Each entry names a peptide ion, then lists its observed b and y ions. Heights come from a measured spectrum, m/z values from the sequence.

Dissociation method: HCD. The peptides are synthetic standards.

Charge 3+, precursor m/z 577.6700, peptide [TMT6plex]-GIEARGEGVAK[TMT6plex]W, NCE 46
205.10: 8 y(1), 287.19: 43 b(1), 378.73: 6 b(5)++, 400.28: 47 b(2),
407.24: 6 b(6)++, 471.76: 9 b(7)++, 500.27: 10 b(8)++, 529.32: 100 b(3),
549.81: 6 b(9)++, 562.36: 29 y(2), 600.36: 38 b(4), 601.85: 8 y(9)++,
633.39: 41 y(3), 732.46: 6 y(4), 756.46: 3 b(5), 789.48: 30 y(5),
942.52: 8 b(7), 975.55: 13 y(7), 999.54: 6 b(8), 1098.61: 5 b(9),
1169.65: 8 b(10)

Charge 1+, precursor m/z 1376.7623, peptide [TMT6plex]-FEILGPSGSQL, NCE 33
260.16: 2 y(2), 347.19: 1 y(3), 377.24: 17 b(1), 506.28: 100 b(2),
588.30: 18 y(6), 619.37: 97 b(3), 645.32: 16 y(7), 732.45: 80 b(4),
758.40: 7 y(8), 789.47: 47 b(5), 871.49: 1 y(9), 886.52: 2 b(6),
973.56: 8 b(7), 1030.58: 6 b(8), 1117.61: 7 b(9), 1245.67: 6 b(10)

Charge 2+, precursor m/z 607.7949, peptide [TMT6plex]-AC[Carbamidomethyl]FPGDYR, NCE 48
175.12: 50 y(1), 301.21: 28 b(1), 338.18: 100 y(2), 461.24: 41 b(2),
607.28: 5 y(5), 608.31: 11 b(3), 762.38: 1 b(5), 877.41: 3 b(6)

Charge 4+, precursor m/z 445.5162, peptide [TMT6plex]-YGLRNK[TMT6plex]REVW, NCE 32
205.10: 71 y(1), 360.22: 29 b(4)++, 393.23: 29 b(1), 397.59: 29 b(6)+++,
449.62: 29 b(7)+++, 450.26: 100 b(2), 462.94: 14 y(9)+++, 473.79: 14 y(5)++,
492.63: 14 b(8)+++, 525.66: 43 b(9)+++, 530.81: 71 y(6)++, 563.34: 14 b(3)

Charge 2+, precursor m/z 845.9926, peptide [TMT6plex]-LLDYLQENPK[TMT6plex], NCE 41
343.25: 44 b(1), 376.28: 20 y(1), 456.34: 17 b(2), 473.33: 81 y(2),
571.37: 100 b(3), 587.37: 13 y(3), 716.41: 9 y(4), 734.43: 36 b(4),
844.47: 6 y(5), 847.51: 19 b(5), 957.56: 4 y(6), 975.57: 12 b(6),
1104.61: 8 b(7), 1120.62: 3 y(7), 1218.66: 6 b(8), 1235.65: 2 y(8),
1348.73: 1 y(9)

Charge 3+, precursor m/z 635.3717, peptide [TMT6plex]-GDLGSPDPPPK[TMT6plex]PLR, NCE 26
468.81: 3 y(6)++, 517.34: 100 y(7)++, 659.36: 1 b(5), 871.44: 35 b(7)

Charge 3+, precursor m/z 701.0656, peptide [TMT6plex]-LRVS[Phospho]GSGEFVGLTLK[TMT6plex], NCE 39
245.18: 2 y(2)++, 250.18: 15 b(2)++, 295.71: 3 y(3)++, 299.72: 3 b(3)++,
343.25: 7 b(1), 376.28: 100 y(1), 383.21: 4 b(4)++, 430.29: 2 y(6)++,
455.24: 4 b(6)++, 483.75: 3 b(7)++, 489.36: 68 y(2), 499.36: 3 b(2),
548.27: 35 b(8)++, 590.41: 87 y(3), 598.42: 1 b(3), 621.81: 25 b(9)++,
671.34: 8 b(10)++, 699.85: 13 b(11)++, 703.49: 19 y(4), 760.51: 87 y(5),
859.58: 14 y(6), 1006.65: 6 y(7), 1192.71: 1 y(9), 1242.61: 2 b(9)

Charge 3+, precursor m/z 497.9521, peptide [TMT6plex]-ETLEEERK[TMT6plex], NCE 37
266.69: 28 y(2)++, 331.21: 100 y(3)++, 359.21: 13 b(1), 376.28: 37 y(1),
395.73: 28 y(4)++, 460.26: 31 b(2), 567.32: 20 y(7)++, 573.34: 22 b(3),
702.39: 36 b(4), 831.43: 36 b(5), 960.47: 10 b(6)